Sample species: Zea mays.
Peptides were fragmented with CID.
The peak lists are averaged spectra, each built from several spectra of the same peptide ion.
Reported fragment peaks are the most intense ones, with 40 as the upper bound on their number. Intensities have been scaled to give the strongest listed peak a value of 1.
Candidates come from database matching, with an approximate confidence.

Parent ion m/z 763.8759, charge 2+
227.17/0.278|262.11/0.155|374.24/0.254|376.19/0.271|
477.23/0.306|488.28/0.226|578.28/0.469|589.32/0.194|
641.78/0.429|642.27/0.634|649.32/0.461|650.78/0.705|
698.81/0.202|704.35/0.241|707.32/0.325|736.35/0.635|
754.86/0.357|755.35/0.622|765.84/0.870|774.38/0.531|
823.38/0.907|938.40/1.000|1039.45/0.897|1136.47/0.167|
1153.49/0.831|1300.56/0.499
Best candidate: ILFNTDSSATTSNR, secure
Modifications: none
Formula: C63H103N19O25
Bonds covered: 11 of 13
Fragment assignments: 227.17 is b2, 262.11 is internal-FN, 374.24 is b3, 376.19 is y3, 477.23 is y4, 488.28 is b4, 578.28 is y5, 589.32 is b5, 641.78 is y12-H2O 2+, 642.27 is y12-NH3 2+, 649.32 is y6, 650.78 is y12 2+, 698.81 is y13-NH3 2+, 704.35 is b6, 707.32 is y13 2+, 736.35 is y7, 754.86 is precursor-H2O 2+, 755.35 is precursor-NH3 2+, 823.38 is y8, 938.40 is y9, 1039.45 is y10, 1136.47 is y11-NH3, 1153.49 is y11, 1300.56 is y12